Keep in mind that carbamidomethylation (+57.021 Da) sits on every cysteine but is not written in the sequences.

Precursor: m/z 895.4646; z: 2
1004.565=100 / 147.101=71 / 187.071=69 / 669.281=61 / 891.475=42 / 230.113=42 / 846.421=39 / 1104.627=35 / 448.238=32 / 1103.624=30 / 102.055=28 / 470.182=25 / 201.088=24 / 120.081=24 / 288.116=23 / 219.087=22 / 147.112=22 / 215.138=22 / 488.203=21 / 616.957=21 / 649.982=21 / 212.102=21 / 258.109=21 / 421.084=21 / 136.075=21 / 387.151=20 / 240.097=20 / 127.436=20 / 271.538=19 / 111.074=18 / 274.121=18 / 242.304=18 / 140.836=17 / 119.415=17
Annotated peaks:
a1	102.055
y1	147.112
GE internal	187.071
b2	201.088
TI internal	215.138
a3	230.113
b3-H2O	240.097
b3	258.109
GET internal	288.116
b4	387.151
y4	448.238
b5-H2O	470.182
b5	488.203
b7-H2O	669.281
y8	891.475
y9	1004.565
y10	1103.624
y10 iso1	1104.627
What it could be: {"EAGETQAVLQTTIEATK": "secure"}
Monoisotopic mass: 1788.9105 Da
Bonds covered: 9 of 16
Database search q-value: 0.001
Protein: Uncharacterized protein (CHLRE_06g308000v5, A0A2K3DRH4)
Protein's organism: Chlamydomonas reinhardtii
Observed mass: 1788.915 Da

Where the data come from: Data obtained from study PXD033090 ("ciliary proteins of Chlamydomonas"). Derived from Chlamydomonas reinhardtii. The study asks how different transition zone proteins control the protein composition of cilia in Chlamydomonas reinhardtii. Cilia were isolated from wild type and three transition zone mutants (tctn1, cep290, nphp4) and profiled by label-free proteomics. Cilia isolated by pH shock deciliation and sucrose gradient; RIPA lysis, acetone precipitation, reduction/alkylation, trypsin digestion in SDC; nano-LC C18 (EASY-nLC1200) on Q Exactive HF-X, DDA top 20 HCD; label-free quantification. Recorded for this sample: strain: 21gr (CC-1690, mt+); genotype: wild type; material: cilia. The digesting enzyme was trypsin. The technique used to fragment the peptides was HCD.